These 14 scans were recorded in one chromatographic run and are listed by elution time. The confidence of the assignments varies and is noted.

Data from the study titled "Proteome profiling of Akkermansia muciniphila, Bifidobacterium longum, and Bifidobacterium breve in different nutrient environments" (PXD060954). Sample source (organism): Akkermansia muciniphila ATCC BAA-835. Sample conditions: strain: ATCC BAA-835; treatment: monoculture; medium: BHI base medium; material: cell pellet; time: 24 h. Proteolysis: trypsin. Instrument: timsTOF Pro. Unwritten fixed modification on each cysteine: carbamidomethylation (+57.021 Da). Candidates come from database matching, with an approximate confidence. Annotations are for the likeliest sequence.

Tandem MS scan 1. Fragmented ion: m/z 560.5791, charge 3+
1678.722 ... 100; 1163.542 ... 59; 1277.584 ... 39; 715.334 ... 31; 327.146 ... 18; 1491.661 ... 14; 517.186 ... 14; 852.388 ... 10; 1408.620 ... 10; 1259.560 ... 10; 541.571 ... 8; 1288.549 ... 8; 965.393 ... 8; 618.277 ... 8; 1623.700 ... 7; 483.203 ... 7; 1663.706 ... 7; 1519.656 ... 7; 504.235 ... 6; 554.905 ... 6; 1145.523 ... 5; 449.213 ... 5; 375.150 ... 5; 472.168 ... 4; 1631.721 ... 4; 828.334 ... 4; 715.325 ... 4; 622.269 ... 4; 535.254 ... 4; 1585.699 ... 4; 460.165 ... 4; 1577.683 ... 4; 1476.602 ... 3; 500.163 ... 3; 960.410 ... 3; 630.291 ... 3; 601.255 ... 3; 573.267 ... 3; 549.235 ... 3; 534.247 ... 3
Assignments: internal PVDH (449.21); internal MT(-h2o)MN (460.17); b9^2 (483.20); b5-NH3 (500.16); y6 (504.24); b5 (517.19); y16^3 (541.57); precursor-NH3^3 (554.91); y12-H2O^2 (573.27); y7-NH3 (601.26); y7 (618.28); y13-H2O^2 (630.29); y8 (715.33); b8 (828.33); y9 (852.39); b9 (965.39); y12-H2O (1145.52); y12 (1163.54); y13-H2O (1259.56); y13 (1277.58); y14 (1408.62); b15 (1476.60); y15 (1491.66)
First choice: GMT(-h2o)MNPVDHPNGGGEGK
Match probability: 60%
Alternative assignments: GMTMNPVD(-h2o)HPNGGGEGK 20%
The doubt is over which residue is modified.

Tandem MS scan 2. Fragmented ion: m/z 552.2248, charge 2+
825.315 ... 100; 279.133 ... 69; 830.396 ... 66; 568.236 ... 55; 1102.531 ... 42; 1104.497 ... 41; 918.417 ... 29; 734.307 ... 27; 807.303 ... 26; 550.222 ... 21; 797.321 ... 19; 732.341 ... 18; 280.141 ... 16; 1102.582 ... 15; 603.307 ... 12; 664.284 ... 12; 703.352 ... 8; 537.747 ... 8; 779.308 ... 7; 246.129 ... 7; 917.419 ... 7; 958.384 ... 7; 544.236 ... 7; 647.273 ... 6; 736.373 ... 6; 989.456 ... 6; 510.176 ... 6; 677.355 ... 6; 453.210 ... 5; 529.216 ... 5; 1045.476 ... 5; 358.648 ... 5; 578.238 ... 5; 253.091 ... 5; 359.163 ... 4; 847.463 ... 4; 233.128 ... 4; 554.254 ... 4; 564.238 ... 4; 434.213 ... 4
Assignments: internal HD (253.09); y2 (279.13); b4 (453.21); internal HDPC (510.18); b5-H2O (550.22); b5 (568.24); b6-H2O (647.27); a7 (797.32); b7-H2O (807.30); b7 (825.32)
First choice: ESVHDPCPY
Match probability: 65%
Alternative assignments: nothing close

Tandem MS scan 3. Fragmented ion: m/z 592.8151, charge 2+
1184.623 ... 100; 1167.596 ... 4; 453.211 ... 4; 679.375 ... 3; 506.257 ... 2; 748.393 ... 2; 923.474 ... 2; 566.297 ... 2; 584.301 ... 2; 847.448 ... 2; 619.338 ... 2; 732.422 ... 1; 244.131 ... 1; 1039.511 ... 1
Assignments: -
First choice: unidentified

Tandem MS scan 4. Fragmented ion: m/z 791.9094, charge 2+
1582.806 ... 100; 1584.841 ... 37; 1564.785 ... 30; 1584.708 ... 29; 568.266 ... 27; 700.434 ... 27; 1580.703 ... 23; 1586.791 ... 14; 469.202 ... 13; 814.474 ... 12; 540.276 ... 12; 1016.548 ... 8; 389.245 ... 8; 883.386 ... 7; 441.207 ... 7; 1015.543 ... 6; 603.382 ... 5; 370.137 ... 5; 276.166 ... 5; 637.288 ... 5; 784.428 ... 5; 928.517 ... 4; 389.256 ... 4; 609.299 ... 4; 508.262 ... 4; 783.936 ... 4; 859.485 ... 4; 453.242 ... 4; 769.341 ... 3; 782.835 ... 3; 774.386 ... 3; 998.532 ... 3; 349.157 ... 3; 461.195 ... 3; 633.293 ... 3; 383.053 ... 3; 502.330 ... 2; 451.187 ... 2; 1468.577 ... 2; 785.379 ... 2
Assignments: y2 (276.17); b3 (370.14); y3 (389.26); a4 (441.21); b4-H2O (451.19); internal TH(ox)VV (453.24); b4 (469.20); y4 (502.33); a5 (540.28); b5 (568.27); y5 (603.38); b6-H2O (637.29); y6 (700.43); b7 (769.34); y7 (814.47); b8 (883.39); y8 (928.52); y9-NH3 (998.53); y9 (1015.54); precursor (1582.81)
First choice: DTH(ox)VVSNNPTLLTR
Match probability: 70%
Alternative assignments: nothing close

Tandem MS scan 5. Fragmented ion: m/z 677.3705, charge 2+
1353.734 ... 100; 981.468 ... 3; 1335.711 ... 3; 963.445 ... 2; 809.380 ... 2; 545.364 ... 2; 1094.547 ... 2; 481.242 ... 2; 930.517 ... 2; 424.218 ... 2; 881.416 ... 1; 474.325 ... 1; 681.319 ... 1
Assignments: b4 (424.22); y4 (474.33); b5 (481.24); y5 (545.36); b7 (681.32); b8 (809.38); y9 (930.52); b10-H2O (963.45); b10 (981.47); b11 (1094.55); precursor (1353.73)
First choice: QLAE(-h2o)GEAQATLLK
Match probability: 80%
Alternative assignments: nothing close

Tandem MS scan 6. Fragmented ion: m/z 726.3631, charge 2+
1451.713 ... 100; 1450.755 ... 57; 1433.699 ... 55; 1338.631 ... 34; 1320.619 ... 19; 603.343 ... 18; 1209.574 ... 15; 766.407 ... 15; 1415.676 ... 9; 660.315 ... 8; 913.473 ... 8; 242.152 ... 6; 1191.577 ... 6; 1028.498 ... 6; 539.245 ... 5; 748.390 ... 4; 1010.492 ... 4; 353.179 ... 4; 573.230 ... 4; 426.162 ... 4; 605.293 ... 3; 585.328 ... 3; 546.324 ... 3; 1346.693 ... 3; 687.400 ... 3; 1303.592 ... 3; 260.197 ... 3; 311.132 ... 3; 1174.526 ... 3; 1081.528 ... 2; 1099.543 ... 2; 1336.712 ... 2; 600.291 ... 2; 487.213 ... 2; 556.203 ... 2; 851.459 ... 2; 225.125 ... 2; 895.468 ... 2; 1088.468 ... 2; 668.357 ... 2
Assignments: b2 (225.13); y2 (260.20); internal Q(-nh3)QA (311.13); b3 (353.18); internal DFY (426.16); b5 (539.25); y5 (546.32); y6-H2O (585.33); y6 (603.34); y11-H2O^2 (605.29); y7-H2O (748.39); y7 (766.41); y8-H2O (895.47); y8 (913.47); y9-H2O (1010.49); y9 (1028.50); y10-H2O (1081.53); y10 (1099.54); b11-H2O (1174.53); y11-H2O (1209.57); y12-H2O (1320.62); y12 (1338.63); precursor (1451.71)
First choice: LQ(-nh3)QADFYGSQALK
Match probability: 40%
Alternative assignments: LQQ(-nh3)ADFYGSQALK 35%
The doubt is over which residue is modified.

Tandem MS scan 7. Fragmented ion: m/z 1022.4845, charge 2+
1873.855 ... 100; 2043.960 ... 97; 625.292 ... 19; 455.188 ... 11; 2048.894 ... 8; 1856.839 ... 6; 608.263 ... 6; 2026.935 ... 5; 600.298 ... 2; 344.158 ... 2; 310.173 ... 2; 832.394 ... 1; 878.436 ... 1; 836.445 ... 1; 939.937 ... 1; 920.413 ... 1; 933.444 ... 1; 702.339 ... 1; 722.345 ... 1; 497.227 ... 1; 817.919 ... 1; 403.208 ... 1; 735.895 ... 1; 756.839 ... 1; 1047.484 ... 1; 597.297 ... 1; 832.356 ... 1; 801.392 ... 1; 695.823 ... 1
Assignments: y2 (310.17); internal PDNQ (455.19); b5 (497.23); a6 (597.30); b6-NH3 (608.26); b6 (625.29); y6 (702.34); b7 (722.35); y16-NH3 (1856.84); y16 (1873.86); precursor (2043.96)
First choice: AVPDNQPLYNTETYAGYK
Match probability: 90%
Alternative assignments: nothing close
Cleavage: one end was not made by the enzyme

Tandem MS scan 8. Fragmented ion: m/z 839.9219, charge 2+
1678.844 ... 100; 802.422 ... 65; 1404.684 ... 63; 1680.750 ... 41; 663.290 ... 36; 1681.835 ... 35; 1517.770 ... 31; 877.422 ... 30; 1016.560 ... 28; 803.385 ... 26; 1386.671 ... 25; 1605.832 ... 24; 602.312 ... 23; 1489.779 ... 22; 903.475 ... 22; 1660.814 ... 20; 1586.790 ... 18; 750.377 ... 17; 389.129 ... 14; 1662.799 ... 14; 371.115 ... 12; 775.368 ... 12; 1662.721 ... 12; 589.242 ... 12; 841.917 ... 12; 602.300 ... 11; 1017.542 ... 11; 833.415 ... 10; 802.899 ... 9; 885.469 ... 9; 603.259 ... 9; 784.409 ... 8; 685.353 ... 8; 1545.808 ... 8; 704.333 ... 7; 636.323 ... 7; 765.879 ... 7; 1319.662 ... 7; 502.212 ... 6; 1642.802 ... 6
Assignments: b6 (602.31); b13-NH3^2 (636.32); y7 (663.29); b7-H2O (685.35); b15-NH3^2 (750.38); b8-H2O (784.41); b8 (802.42); y9 (877.42); b9-H2O (885.47); b9 (903.48); b10 (1016.56); b14-NH3 (1386.67); b16-NH3 (1586.79); precursor (1678.84)
First choice: KGTESVTVTLNGTDISG
Match probability: 85%
Alternative assignments: nothing close
Cleavage: one end was not made by the enzyme

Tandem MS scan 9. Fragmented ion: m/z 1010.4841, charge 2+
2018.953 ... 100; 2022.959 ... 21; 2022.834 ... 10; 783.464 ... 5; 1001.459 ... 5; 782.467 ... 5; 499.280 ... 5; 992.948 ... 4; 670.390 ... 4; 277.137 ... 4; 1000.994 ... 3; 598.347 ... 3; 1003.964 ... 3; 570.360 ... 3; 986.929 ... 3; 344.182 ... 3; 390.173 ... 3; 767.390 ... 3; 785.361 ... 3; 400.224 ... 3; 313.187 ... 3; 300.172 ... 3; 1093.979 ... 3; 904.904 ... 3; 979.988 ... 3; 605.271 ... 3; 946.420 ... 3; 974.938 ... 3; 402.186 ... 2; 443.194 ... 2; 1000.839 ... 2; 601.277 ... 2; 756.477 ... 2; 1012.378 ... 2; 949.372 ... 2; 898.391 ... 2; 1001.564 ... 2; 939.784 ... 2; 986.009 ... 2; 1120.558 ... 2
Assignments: b6 (499.28); a7 (570.36); b7 (598.35); y5 (605.27); b9 (782.47); b9 isotope (783.46); precursor-H2O^2 (1000.99); precursor-NH3^2 (1001.46); precursor (2018.95)
First choice: LVSGAAVALQSGNDMGPEM(ox)R isolated at M+1
Match probability: 50%
Alternative assignments: nothing close

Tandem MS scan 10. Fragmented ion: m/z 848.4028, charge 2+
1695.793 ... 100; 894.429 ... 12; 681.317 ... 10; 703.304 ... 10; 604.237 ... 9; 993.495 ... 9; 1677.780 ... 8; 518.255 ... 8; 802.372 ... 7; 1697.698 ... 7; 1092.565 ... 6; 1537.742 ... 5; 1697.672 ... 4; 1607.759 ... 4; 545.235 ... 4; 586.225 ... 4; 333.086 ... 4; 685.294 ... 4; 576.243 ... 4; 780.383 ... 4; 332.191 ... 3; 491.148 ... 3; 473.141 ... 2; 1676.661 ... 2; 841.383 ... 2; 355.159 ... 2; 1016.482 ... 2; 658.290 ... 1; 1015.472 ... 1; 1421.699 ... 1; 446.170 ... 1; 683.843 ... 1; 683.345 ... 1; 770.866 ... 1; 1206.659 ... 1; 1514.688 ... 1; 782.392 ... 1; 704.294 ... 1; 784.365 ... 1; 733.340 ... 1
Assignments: y4 (332.19); internal N(deam)GC (333.09); internal N(deam)GCI (446.17); b5-H2O (473.14); b5 (491.15); y6 (518.26); a6 (576.24); b6-H2O (586.23); b6 (604.24); y7 (681.32); y13^2 (683.35); y13^2 isotope (683.84); b7-H2O (685.29); b7 (703.30); y8 (780.38); b8-H2O (784.37); b8 (802.37); y9 (894.43); y10 (993.50); b10 (1015.47); b10 isotope (1016.48); y11 (1092.57); precursor (1695.79)
First choice: SAN(deam)GCIVVNVYGEGAGK
Match probability: 95%
Alternative assignments: nothing close

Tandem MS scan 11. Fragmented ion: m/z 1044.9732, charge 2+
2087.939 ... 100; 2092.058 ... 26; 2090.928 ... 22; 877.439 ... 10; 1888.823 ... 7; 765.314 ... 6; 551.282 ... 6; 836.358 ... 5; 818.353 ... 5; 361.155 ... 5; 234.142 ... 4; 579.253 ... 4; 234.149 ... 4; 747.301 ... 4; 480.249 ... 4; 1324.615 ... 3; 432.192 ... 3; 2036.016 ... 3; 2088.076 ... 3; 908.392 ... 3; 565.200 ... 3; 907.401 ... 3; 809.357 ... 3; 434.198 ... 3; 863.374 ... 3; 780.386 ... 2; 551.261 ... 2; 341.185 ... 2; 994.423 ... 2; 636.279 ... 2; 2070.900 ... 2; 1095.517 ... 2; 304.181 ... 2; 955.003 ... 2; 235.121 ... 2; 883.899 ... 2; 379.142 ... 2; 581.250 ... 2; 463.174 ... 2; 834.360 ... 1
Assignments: y2 (234.14); b3 (361.16); internal CAF (379.14); b4 (432.19); y4 (480.25); a5 (551.26); y5 (551.28); b5 (579.25); b6 (636.28); b7-H2O (747.30); b7 (765.31); y7 (780.39); b8-H2O (818.35); b8 (836.36); y8 (877.44); b9 (907.40); b10 (994.42); y9 (1095.52); y12 (1324.62); y17 (1888.82)
First choice: TVCAFGEAASW(diox)PTQAM(ox)VSK
Match probability: 90%
Alternative assignments: nothing close

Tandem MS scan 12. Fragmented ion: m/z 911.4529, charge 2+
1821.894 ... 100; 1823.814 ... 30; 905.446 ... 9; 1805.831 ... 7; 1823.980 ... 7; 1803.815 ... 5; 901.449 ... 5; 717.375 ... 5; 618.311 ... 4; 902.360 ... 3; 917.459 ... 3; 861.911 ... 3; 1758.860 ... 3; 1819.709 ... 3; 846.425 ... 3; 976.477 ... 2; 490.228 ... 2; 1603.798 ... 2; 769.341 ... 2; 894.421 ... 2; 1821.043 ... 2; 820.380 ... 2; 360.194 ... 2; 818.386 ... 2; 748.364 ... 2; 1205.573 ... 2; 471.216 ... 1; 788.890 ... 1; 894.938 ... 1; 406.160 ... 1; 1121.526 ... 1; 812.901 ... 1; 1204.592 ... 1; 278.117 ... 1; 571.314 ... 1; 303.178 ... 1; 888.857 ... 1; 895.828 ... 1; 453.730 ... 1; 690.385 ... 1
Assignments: b5 (618.31); b6 (717.38); b7 (846.43); y15^2 (861.91); y8 (905.45); b8 (917.46); y9 (976.48); y11 (1204.59); precursor (1821.89)
First choice: VP(ox)YEIVEAPNGDAYIR
Match probability: 30%
Alternative assignments: nothing close

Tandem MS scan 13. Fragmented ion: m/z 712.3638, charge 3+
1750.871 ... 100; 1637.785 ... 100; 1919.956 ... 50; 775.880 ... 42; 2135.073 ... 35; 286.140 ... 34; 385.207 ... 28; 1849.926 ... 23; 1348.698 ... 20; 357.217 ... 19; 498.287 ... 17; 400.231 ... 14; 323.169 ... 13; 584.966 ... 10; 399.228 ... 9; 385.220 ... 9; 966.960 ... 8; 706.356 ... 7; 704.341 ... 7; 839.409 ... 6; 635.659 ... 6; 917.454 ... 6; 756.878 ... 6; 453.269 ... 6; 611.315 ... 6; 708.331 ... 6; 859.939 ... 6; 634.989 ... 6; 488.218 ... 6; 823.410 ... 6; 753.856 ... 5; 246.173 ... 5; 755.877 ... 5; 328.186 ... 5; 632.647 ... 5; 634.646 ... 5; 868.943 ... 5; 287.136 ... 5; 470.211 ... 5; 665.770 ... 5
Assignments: b3 (286.14); b4 (385.21); b5 (498.29); precursor-H2O^3 (706.36); y15^2 (775.88); y13 (1348.70); y16 (1637.79); y17 (1750.87); y18 (1849.93); precursor (2135.07)
First choice: VDAVLSN(deam)SFGFGGHNSSVIVK
Match probability: 85%
Alternative assignments: nothing close

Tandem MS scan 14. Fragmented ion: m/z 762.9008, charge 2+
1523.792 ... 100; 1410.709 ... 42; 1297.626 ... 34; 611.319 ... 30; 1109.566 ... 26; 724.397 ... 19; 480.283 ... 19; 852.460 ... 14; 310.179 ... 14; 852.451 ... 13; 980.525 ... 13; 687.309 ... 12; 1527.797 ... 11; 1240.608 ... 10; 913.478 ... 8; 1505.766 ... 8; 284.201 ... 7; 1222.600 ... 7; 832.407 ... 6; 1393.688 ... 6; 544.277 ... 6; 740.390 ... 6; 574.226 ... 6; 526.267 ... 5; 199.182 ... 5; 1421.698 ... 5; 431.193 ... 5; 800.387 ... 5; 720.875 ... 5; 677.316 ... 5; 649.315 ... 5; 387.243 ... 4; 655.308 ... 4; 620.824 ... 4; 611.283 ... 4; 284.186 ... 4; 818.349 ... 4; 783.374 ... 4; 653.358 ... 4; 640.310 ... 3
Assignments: a2 (199.18); b3 (284.20); y2 (310.18); internal IGME (431.19); y4 (480.28); b5-H2O (526.27); b5 (544.28); y5 (611.32); y11-H2O^2 (640.31); y11^2 (649.32); b6-NH3 (655.31); y6 (724.40); b7-NH3 (783.37); b7 (800.39); y7 (852.46); b8 (913.48); y8 (980.53); y9 (1109.57); y10-H2O (1222.60); y10 (1240.61); y11 (1297.63); y12-NH3 (1393.69); y12 (1410.71); precursor (1523.79)
First choice: IIGMEQQIMGLYK isolated at M+1
Match probability: 99%
Alternative assignments: nothing close